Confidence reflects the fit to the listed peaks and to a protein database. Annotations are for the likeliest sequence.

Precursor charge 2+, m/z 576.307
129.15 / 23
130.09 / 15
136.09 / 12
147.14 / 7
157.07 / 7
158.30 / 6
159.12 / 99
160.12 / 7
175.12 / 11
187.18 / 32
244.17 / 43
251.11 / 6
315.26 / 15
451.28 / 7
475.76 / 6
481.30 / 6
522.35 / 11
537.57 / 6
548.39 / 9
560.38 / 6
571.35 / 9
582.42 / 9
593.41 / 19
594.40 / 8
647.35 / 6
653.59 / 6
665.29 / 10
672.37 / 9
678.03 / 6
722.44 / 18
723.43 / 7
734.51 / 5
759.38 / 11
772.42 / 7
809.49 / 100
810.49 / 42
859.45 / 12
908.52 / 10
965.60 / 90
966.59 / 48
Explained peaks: imm Y (136.09), y1-H2O (157.07), a2 (159.12), y1 (175.12), b2 (187.18), b3 (244.17), a4 (315.26), y3 (451.28), y4 (522.35), y5 (593.41), y5 isotope (594.40), y6 (722.44), y6 isotope (723.43), y7 (809.49), y7 isotope (810.49), y8 (908.52), y9 (965.60), y9 isotope (966.59)
Candidates:
  SVGVSEAALYR	0.99
Modified residues: none
Matched intensity: 76%
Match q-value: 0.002
Observed mass: 1150.599 Da
Termini: one end was not made by the enzyme
Order not fixed by the main ion series: S1-V2, L9-Y10

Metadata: Digestion: trypsin. Tandem mass spectra were obtained on Orbitrap Fusion by means of HCD fragmentation. Fragment masses are of low resolution, good to about 0.5 m/z.